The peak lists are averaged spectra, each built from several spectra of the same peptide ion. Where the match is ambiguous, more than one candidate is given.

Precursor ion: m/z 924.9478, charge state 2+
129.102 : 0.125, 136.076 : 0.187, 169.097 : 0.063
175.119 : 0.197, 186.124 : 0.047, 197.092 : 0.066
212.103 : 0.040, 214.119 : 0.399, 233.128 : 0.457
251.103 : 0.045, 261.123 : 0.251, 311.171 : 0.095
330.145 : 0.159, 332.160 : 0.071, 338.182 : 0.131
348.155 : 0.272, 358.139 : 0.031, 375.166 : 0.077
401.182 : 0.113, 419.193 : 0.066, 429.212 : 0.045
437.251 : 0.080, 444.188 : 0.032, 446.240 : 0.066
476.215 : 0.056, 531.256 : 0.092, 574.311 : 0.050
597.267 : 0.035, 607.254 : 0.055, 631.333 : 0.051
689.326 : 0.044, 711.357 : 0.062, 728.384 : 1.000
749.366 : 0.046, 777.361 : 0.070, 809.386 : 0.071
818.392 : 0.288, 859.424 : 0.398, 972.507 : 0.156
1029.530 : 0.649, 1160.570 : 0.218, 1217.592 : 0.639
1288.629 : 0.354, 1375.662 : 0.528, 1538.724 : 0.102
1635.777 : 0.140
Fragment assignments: 728.384 (y6) | 1029.530 (y9) | 1217.592 (y11) | 1375.662 (y13) | 233.128 (internal PY-CO) | 214.119 (b2) | 859.424 (y7) | 1288.629 (y12) | 818.392 (y15++) | 348.155 (internal PYS) | 261.123 (internal PY) | 1160.570 (y10) | 175.119 (y1) | 136.076 (immonium Y) | 330.145 (internal PYS-H2O) | 972.507 (y8) | 1635.777 (y15) | 338.182 (y2) | 1538.724 (y14) | 311.171 (b3) | 437.251 (y3) | 375.166 (internal NPY) | 809.386 (y15-H2O++) | 419.193 (internal PYSA) | 197.092 (b2-NH3) | 711.357 (y6-NH3) | 476.215 (internal PYSAG) | 607.254 (internal PYSAGM) | 631.333 (y5) | 574.311 (y4) | 186.124 (a2) | 251.103 (internal YS) | 689.326 (b7) | 212.103 (internal NP)
Candidate: VNPYSAGMGLMPGHVYR, 99%
Mods: none
Elemental formula: C82H125N23O22S2
Backbone bonds with an ion: 15 of 16
From protein: 4-aminobutyrate aminotransferase GabT (gabT, P22256)
Position in protein: 152-168
Taxon: Escherichia coli

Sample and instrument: Sample origin: Escherichia coli. Fragmented by HCD.